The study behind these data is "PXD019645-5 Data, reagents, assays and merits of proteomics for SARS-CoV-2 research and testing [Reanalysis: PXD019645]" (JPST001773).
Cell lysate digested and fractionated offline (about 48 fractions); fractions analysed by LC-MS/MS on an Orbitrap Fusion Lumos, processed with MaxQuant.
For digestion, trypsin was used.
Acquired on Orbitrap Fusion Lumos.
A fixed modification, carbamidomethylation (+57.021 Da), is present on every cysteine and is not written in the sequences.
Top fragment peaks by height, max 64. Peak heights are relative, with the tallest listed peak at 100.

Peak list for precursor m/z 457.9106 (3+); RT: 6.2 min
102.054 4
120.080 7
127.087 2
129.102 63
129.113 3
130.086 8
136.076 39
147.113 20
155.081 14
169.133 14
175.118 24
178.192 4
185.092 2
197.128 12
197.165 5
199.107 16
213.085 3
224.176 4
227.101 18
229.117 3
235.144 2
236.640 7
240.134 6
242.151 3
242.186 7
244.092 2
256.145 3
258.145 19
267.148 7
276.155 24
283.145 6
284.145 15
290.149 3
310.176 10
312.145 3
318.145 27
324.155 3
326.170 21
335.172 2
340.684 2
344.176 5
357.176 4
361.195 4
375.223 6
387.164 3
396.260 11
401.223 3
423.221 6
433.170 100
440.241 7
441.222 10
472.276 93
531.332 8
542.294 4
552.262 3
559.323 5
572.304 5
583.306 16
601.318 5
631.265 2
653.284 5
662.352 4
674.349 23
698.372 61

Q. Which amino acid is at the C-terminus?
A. It is lysine (K).

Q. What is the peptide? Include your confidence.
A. KIPGYDPEPVEK
Estimated confidence: 99%

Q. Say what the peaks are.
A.
- 433.170: internal PGYD
- 472.276: y4
- 129.102: y1-H2O
- 698.372: y6
- 136.076: imm. Y
- 318.145: internal PGY
- 276.155: y2
- 674.349: b6
- 326.170: internal EPV
- 147.113: y1
- 258.145: y2-H2O
- 227.101: internal PE
- 199.107: internal PE-CO
- 583.306: y5-H2O
- 169.133: internal PV-CO
- 155.081: internal PG
- 197.128: internal PV
- 396.260: b4
- 531.332: a5
- 130.086: y1-NH3
- 236.640: y4++
- 242.186: b2
- 375.223: y3
- 423.221: internal PEPV
- 601.318: y5
- 559.323: b5
- 102.054: imm. E
- 542.294: b5-NH3
- 224.176: b2-H2O
- 552.262: internal PEPVE
- 213.085: internal DP
- 229.117: internal VE
- 324.155: internal PEP
- 340.684: y6-H2O++
- 127.087: internal PG-CO
- 185.092: internal DP-CO

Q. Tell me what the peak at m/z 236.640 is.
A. m/z 236.640 is due to y4++, that is, the last 4 residues (PVEK), charge 2+.